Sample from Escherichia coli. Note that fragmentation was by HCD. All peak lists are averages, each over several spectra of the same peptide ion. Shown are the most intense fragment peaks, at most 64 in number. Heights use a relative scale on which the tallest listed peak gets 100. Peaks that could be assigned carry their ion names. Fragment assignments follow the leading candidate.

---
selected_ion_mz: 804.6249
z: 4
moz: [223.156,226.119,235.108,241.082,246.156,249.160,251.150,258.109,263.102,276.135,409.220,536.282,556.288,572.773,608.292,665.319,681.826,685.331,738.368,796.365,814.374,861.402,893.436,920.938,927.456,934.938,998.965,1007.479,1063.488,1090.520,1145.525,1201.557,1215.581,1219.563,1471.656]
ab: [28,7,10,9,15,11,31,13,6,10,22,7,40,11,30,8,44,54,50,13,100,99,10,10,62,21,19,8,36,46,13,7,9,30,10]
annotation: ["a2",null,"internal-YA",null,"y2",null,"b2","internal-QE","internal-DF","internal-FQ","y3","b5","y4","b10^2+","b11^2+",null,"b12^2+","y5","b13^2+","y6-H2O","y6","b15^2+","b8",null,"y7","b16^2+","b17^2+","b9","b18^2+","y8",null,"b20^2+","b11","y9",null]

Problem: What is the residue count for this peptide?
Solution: Length: 26 residues.

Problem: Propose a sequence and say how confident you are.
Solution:
1) HIGLDELDNHAFLMDFQEYLEEFYAR [very strong]

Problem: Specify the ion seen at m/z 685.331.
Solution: m/z 685.331 is assigned as y5, that is, the last 5 residues (EFYAR), charge 1+.

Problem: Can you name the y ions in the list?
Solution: y2, y3, y4, y5, y6, y7, y8 and y9.

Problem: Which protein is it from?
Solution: Chromosome partition protein MukE (mukE, P22524), residues 35 to 60.